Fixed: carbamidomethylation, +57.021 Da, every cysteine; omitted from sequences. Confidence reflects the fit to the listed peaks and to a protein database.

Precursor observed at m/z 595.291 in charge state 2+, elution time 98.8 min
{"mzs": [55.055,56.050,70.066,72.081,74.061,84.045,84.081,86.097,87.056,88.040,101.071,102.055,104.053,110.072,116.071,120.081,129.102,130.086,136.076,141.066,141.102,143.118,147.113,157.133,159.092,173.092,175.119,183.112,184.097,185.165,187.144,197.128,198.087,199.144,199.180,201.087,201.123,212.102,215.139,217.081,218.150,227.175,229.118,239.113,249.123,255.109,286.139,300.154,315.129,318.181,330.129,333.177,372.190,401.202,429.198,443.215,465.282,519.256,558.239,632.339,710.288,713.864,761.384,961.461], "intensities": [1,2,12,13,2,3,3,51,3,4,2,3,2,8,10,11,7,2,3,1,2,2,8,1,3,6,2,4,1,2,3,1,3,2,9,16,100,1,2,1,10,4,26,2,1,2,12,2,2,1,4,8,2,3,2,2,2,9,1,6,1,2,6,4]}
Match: DLGE(+14.02)ELWDAK (0.90)
Formula: C53H80N12O19
Matched intensity: 70%
Bonds covered: 8 of 9
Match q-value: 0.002
From protein: Fatty acid synthase subunit beta, fungi type (CNAG_02099, J9VVH4)
Residues: 457-466
Neutral mass: 1188.567 Da
Labelled peaks: 84.045 is immonium E-H2O, 84.081 is immonium K-NH3, 86.097 is immonium L/I, 88.040 is a1, 102.055 is immonium E, 129.102 is y1-H2O, 130.086 is y1-NH3, 147.113 is y1, 159.092 is immonium W, 173.092 is int. GE(+14.02)-CO, 201.087 is int. GE(+14.02), 201.123 is a2, 218.150 is y2, 229.118 is b2, 286.139 is b3, 330.129 is int. GE(+14.02)E, 333.177 is y3, 372.190 is y6-H2O^2, 401.202 is a4, 429.198 is b4, 443.215 is int. LGE(+14.02)E, 519.256 is y4, 558.239 is b5, 632.339 is y5, 761.384 is y6, 961.461 is y8

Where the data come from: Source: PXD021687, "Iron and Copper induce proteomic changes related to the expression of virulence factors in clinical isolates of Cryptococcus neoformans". Taxonomy: Cryptococcus neoformans VNI. Experimental condition: strain: clinical isolate 2807 (VNI); material: cytoplasmic protein extract of yeast cells; medium: minimal medium. Cleavage enzyme: trypsin. Analysis was carried out on Q Exactive HF.